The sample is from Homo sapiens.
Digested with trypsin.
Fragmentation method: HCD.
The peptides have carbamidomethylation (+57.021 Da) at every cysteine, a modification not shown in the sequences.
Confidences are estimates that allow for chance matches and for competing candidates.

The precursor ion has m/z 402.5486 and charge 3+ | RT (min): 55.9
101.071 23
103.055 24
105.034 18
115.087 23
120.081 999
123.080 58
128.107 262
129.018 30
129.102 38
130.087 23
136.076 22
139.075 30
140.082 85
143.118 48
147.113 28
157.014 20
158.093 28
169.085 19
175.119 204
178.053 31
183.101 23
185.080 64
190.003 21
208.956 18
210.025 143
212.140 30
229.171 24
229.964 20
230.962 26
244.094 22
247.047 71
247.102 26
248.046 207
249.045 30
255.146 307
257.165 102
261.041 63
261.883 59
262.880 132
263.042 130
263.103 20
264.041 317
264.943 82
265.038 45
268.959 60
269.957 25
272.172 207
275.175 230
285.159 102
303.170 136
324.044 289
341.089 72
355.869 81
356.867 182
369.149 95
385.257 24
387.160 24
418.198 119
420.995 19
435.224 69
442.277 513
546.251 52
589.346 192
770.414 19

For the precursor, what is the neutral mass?
Taking the proton mass 1.00728 off the m/z and then multiplying by 3 gives 1204.624 Da.

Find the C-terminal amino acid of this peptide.
Arginine (R).

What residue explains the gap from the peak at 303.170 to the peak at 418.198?
The gap comes to 115.028. The residue that fits is aspartate (D), residue mass 115.027.

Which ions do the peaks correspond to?
m/z 175.119: y1 +R
m/z 272.172: y2 +P
m/z 385.257: y3 +L
m/z 442.277: y4 +G
m/z 589.346: y5 +F
m/z 303.170: b2 +[Acetyl]-LF
m/z 418.198: b3 +D
m/z 546.251: b4 +Q
m/z 158.093: y1-NH3
m/z 255.146: y2-NH3
m/z 285.159: b2-H2O
m/z 128.107: a1
m/z 275.175: a2
m/z 244.094: DQ internal
m/z 263.103: FD internal
m/z 101.071: imm Q
m/z 120.081: imm F

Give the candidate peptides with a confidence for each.
1. [Acetyl]-LFDQAFGLPR - 0.99

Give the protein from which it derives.
Heat shock protein beta-1 (HSPB1, P04792), residues 28 to 37.

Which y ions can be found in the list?
y1, y2, y3, y4 and y5.

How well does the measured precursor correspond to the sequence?
That is an error of -0.1 ppm, since the calculated m/z is 402.5486.

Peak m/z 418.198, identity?
The peak at m/z 418.198 is assigned to b3, which represents the first 3 residues (LFD), charge 1+.